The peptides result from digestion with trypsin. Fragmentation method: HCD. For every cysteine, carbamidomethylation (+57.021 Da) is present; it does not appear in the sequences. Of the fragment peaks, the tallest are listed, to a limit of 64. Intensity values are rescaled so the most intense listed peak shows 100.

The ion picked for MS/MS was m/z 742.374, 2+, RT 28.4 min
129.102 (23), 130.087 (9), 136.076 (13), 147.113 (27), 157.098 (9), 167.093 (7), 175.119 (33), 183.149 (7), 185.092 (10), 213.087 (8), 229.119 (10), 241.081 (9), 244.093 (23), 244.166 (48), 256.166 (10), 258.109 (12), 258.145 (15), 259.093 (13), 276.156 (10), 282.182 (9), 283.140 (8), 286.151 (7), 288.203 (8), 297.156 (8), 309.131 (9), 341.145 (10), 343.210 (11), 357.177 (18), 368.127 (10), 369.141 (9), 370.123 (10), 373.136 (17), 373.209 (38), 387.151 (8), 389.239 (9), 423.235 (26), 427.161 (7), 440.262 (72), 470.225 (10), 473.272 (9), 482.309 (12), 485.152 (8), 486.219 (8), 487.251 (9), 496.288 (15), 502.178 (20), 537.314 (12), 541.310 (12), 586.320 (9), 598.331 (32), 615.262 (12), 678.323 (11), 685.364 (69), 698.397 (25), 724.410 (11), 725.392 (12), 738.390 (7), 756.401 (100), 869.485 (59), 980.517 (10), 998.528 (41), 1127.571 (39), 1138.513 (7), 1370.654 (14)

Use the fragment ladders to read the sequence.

The precursor ion at m/z 742.374 carries charge 2+, so its neutral mass is 1482.733 Da.

Here is the y series, read from the C-terminus and starting from water plus a proton (19.018):
y1 175.119: +156.101 = R
y3 343.210: +168.091 = a gap that fits A + P (order open)
y4 440.262: +97.052 = P
y5 541.310: +101.048 = T
y6 598.331: +57.021 = G
y7 685.364: +87.033 = S
y8 756.401: +71.037 = A
y9 869.485: +113.084 = L/I
y10 998.528: +129.043 = E
y11 1127.571: +129.043 = E
y13 1370.654: +243.083 = a gap that fits D + Q, or E + N, or G + W (order open)
Going from the last y ion to the whole peptide (MH+): 113.09 = L/I

Series: b; read from: N-terminus; start: a proton (1.007):
b2 229.119: +228.112 = a gap that fits D + L/I, or E + V, or M + P (order open)
b3 357.177: +128.058 = Q
b4 486.219: +129.042 = E
b5 615.262: +129.043 = E

The complement of y 1370.654 lies 115.02 from b 229.119: a mass that would fit D

Reading, N- to C-terminus: L[115.02 Da]QEELASGTP[168.091 Da]R (unresolved stretches are given as masses). L is written for L/I.

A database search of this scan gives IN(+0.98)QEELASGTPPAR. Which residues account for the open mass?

- N(+0.98): calculated 115.027, observed 115.02
- PA: calculated 168.090, observed 168.091
Its calculated mass is 1482.731 Da, and the precursor gives 1482.733.

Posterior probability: 99%
Explained peaks: y1 175.12 | b2 229.12 | EE-H2O internal 241.08 | N(+0.98)Q internal 244.09 | QE internal 258.11 | EE internal 259.09 | y3 343.21 | b3 357.18 | QEE-H2O internal 369.14 | N(+0.98)QE internal 373.14 | QEE internal 387.15 | y4-NH3 423.24 | y4 440.26 | b4 486.22 | N(+0.98)QEE internal 502.18 | y5 541.31 | y6 598.33 | b5 615.26 | y7 685.36 | y8-H2O 738.39 | y8 756.40 | y9 869.49 | y10-H2O 980.52 | y10 998.53 | y11 1127.57 | y13 1370.65